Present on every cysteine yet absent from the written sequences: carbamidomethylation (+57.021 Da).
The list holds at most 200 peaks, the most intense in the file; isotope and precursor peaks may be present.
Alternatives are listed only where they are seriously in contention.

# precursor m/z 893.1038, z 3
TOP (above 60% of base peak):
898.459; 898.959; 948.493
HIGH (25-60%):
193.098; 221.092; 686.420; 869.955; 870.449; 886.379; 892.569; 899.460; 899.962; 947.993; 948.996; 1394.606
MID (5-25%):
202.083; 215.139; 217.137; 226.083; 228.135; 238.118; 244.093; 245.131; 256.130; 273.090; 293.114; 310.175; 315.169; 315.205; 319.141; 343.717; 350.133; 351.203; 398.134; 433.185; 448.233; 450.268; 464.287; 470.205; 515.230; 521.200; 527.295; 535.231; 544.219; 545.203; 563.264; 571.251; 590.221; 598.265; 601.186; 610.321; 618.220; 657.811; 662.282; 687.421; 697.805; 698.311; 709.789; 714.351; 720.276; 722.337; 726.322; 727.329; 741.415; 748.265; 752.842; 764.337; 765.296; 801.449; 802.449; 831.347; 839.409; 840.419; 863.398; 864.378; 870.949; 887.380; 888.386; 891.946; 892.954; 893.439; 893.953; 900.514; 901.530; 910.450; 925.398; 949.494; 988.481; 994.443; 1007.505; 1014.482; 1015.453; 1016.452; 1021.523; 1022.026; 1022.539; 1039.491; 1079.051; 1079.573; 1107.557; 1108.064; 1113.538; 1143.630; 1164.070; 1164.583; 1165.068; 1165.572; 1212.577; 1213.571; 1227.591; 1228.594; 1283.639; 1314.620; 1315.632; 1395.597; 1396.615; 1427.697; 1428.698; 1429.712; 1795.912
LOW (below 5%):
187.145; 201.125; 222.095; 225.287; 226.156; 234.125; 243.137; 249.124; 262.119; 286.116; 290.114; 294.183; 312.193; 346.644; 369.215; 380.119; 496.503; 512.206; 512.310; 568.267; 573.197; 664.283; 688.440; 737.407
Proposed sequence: GYENGNFVGPTIISNVKPSMTCYK at M+1 [tentative] or GYENGN[Deamidated]FVGPTIISNVKPSMTCYK [speculative]
A deamidated peptide is hard to tell from a heavier isotope of the unmodified one.
Source protein: Methylmalonate-semialdehyde/malonate-semialdehyde dehydrogenase [acylating], mitochondrial (Aldh6a1, Q9EQ20) | Organism: Mus musculus | Measured neutral mass: 2676.290 Da (M+1 peak)
Explained peaks, taking the likeliest candidate: y16++ = 898.459 | y16++ 13C = 898.959 | y17++ 13C = 948.493 | y16++ 13C2 = 899.460 | y7 = 886.379 | a2 = 193.098 | y17++ = 947.993 | b2 = 221.092 | y17++ 13C2 = 948.996 | y15++ 13C = 870.449 | y15++ = 869.955 | y16++ 13C3 = 899.962 | y11 = 1314.620 | y7 13C = 887.380 | y18++ 13C = 1022.026 | y17++ 13C3 = 949.494 | y12 = 1427.697 | y18++ = 1021.523 | y11 13C = 1315.632 | b6-NH3 = 618.220 | y8 = 1014.482 | y12 13C = 1428.698 | y15++ 13C2 = 870.949 | y7 13C2 = 888.386 | b7-NH3 = 765.296 | y3 = 470.205 | y12 13C2 = 1429.712 | y2 = 310.175 | y12++ = 714.351 | y16 = 1795.912 | b3 = 350.133 | y11++ = 657.811 | y4 = 571.251 | y21++ = 1164.070 | internal-GNF = 319.141 | y10 = 1227.591 | y10 13C = 1228.594 | internal-GPT-H2O = 238.118 | internal-GPT = 256.130 | internal-NGNF = 433.185 | y9 = 1113.538 | b5 = 521.200 | internal-PTIIS = 512.310 | internal-GPTI = 369.215 | internal-NGN = 286.116 | internal-PTI-H2O = 294.183 | internal-PTI = 312.193 | b2 13C = 222.095

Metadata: The specimen is from Mus musculus. Conditions of this sample: material: brain tryptic digest; dose: 100 ng peptide injected. The proteins underwent trypsin digestion. Data were collected with HCD fragmentation on Q Exactive.